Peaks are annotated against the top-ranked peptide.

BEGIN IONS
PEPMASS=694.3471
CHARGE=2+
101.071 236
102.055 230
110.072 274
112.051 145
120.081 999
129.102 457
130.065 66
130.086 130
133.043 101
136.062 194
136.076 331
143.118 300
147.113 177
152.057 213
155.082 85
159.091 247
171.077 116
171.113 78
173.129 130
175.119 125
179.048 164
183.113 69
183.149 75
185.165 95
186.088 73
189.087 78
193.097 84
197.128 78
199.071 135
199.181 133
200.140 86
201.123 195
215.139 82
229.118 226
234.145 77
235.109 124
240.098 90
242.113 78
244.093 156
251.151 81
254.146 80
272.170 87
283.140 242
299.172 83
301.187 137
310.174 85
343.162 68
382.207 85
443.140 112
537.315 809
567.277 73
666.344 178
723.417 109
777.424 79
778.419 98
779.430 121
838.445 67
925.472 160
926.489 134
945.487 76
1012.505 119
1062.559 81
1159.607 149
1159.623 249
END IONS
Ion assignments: 175.119: y1, 272.170: y2, 537.315: y5, 723.417: y7, 838.445: y8, 925.472: y9, 1012.505: y10, 229.118: b2, 201.123: a2, 120.081: F immonium
ID: LDFSSDSVPPAPR
Confidence: 99%
Mods: none | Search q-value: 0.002 | Organism: Mus musculus | Specificity: one end was not made by the enzyme | Order taken from the database: L1-D2, S7-V8, P9-A11

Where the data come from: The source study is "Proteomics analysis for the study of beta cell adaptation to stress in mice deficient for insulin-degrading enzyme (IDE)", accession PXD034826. The sample analysed here came from Mus musculus. The study asks how deficiency of insulin-degrading enzyme (IDE) affects protein homeostasis and the unfolded protein response in pancreatic beta cells. Islets from three IDE knockout and three wild-type non-obese diabetic (NOD) mice were compared by label-free proteomics, each sample injected three times. Conditions of this sample: strain: NOD; material: pancreatic islets. The peptides result from digestion with trypsin. The experiment used timsTOF as its mass spectrometer. Where isotope peaks gave a fragment's charge, it was converted to its singly charged m/z.